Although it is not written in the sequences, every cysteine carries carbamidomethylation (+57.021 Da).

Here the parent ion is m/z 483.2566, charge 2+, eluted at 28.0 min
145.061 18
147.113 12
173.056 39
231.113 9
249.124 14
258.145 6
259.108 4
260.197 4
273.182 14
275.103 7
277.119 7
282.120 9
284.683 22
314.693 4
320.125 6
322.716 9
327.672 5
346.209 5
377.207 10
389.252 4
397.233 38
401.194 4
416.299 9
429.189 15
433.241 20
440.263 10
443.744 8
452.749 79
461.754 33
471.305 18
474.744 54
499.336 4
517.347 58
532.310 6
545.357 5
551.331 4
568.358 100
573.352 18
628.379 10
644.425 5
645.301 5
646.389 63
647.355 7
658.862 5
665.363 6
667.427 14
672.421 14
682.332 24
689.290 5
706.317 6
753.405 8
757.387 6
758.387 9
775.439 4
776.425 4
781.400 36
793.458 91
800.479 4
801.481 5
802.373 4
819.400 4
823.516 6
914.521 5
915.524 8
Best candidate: (+43.01)-EFETRLK
ID confidence: fairly confident, 90%
Other candidates: none
PTMs: carbamylation on the N-terminus; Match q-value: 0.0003; Observed mass: 964.499 Da
What each peak is:
| m/z | ion |
|---|---|
| 145.061 | a(1) |
| 147.113 | y(1) |
| 173.056 | b(1) |
| 249.124 | int(FE-CO) |
| 259.108 | int(FE-H2O) |
| 260.197 | y(2) |
| 277.119 | int(FE) |
| 314.693 | y(5)-H2O²⁺ |
| 320.125 | b(2) |
| 397.233 | y(6)²⁺ |
| 416.299 | y(3) |
| 474.744 | prec-NH3²⁺ |
| 499.336 | y(4)-H2O |
| 517.347 | y(4) |
| 628.379 | y(5)-H2O |
| 646.389 | y(5) |
| 689.290 | b(5)-NH3 |
| 706.317 | b(5) |
| 776.425 | y(6)-NH3 |
| 793.458 | y(6) |
| 802.373 | b(6)-NH3 |
| 819.400 | b(6) |

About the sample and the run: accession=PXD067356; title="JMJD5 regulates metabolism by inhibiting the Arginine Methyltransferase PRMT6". Species in the dataset: Homo sapiens and Mus musculus. Experimental condition: genotype: JMJD5 wild type. The digest was prepared with trypsin. Instrument: Orbitrap Fusion Lumos, HCD.